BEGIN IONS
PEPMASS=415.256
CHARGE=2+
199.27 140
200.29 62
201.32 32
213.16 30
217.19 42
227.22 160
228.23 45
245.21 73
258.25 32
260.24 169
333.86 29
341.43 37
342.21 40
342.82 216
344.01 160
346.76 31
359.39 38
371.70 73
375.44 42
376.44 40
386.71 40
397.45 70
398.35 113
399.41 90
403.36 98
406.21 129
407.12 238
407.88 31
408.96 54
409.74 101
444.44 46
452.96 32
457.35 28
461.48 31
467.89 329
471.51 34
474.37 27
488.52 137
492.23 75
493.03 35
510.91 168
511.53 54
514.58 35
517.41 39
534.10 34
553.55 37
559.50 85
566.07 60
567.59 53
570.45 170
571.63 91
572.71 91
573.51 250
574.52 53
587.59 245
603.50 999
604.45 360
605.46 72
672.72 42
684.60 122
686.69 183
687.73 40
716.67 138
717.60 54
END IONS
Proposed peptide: ILDIDLK (highly likely)
Modifications: none
Formula: C38H68N8O12
Theoretical neutral mass: 828.4957 Da
Backbone bonds with an ion: 5 of 6
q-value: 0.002
Precursor neutral mass: 828.497 Da
Order not fixed by the main ion series: L6-K7
Assignments:
  260.24 y2
  375.44 y3
  488.52 y4
  603.50 y5
  716.67 y6
  227.22 b2
  342.21 b3
  570.45 b5
  199.27 a2
  406.21 precursor-18(2+)
  604.45 y5 iso1
  717.60 y6 iso1

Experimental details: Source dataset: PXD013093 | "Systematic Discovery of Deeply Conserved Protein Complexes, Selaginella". Species of origin: Selaginella moellendorffii. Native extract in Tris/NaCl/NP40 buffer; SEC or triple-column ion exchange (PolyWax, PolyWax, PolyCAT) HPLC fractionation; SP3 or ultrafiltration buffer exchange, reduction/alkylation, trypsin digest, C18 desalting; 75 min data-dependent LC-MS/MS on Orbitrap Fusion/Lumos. Sample conditions: run type: fraction series; material: green tissue; extract: native protein extract, size exclusion chromatography; fraction: SEC fraction 23. For digestion, trypsin was used. Instrument of acquisition: Orbitrap Fusion Lumos. Fragment masses are of low resolution, good to about 0.5 m/z.